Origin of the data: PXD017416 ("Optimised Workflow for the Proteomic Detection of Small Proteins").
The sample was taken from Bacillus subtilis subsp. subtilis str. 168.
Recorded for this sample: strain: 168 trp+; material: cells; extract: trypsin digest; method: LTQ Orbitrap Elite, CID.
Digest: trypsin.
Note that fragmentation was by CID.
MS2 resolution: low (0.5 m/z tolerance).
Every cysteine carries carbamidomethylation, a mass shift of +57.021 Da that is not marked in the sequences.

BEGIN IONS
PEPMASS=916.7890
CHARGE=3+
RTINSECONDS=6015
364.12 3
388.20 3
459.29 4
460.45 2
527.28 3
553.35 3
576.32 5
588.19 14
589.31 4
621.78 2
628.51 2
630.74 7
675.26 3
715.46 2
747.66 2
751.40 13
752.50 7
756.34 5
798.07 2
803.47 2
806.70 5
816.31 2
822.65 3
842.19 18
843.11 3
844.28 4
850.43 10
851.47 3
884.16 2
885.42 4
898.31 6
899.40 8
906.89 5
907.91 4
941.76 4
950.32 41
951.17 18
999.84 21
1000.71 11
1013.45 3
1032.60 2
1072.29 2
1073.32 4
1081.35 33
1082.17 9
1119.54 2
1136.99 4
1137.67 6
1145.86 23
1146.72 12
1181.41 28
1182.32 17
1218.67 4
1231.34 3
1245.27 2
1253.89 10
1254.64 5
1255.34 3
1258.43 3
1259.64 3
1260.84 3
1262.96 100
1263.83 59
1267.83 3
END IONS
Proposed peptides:
1) [Delta:H(2)C(2)]-VVYAEYVSEATNHPNYEKPIEAAK: fairly high, 90%
PTMs: an acetaldehyde adduct on the N-terminus
Theoretical neutral mass: 2747.3443 Da
Error: +0.3 ppm
Share of listed intensity explained: 55%
Order taken from the database: V1-V2, S8-A10, T11-Y16, E17-K18, P19-K24
Interpreted peaks: {"388.20": "b3+", "459.29": "b4+", "588.19": "b5+", "589.31": "b5+ isotope", "628.51": "y6+", "751.40": "b6+", "752.50": "b6+ isotope", "806.70": "y14++", "850.43": "b7+", "851.47": "b7+ isotope", "885.42": "y8+", "950.32": "y17++", "999.84": "y18++", "1081.35": "y19++", "1119.54": "b10-H2O+", "1137.67": "b10+", "1145.86": "y20++", "1181.41": "y21++", "1253.89": "y22-H2O++ or y22-NH3++", "1262.96": "y22++"}